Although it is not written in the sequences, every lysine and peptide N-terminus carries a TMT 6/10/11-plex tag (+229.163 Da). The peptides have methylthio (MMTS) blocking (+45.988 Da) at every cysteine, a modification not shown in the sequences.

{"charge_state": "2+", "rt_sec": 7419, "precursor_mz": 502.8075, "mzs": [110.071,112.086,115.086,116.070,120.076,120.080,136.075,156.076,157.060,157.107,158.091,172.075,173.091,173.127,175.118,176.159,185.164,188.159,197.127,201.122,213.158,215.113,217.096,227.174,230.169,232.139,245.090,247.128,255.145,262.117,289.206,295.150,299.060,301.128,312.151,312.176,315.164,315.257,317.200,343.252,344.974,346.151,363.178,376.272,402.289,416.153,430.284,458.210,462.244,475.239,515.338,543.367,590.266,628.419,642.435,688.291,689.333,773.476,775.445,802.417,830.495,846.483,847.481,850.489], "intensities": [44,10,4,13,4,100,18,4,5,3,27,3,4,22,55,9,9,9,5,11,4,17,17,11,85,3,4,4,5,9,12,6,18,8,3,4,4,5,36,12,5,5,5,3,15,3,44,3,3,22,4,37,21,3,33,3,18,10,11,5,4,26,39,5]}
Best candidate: SLLVMGR
Confidence: secure
Chemical formula: C41[13C]4H82N11[15N]O11S; Calculated mass: 1003.6051 Da; Mass error: -4.7 ppm; Cleavages seen: 6 of 6; Measured neutral mass: 1003.600 Da
Fragment annotation: 230.169 [intact tag]; 175.118 [y1]; 430.284 [b2]; 543.367 [b3]; 317.200 [b1]; 642.435 [b4]; 158.091 [y1-NH3]; 215.113 [y2-NH3]; 402.289 [a2]; 289.206 [a1]; 112.086 [Imm-R-NH3]; 773.476 [b5]; 363.178 [y3]; 346.151 [y3-NH3]; 830.495 [b6]; 462.244 [y4]; 232.139 [y2]; 157.107 [y1-H2O]

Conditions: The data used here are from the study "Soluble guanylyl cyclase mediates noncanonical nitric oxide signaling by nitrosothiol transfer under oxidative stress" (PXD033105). Species listed for the study: Mus musculus and Rattus norvegicus. Digestion was done with trypsin. Instrument | Q Exactive HF.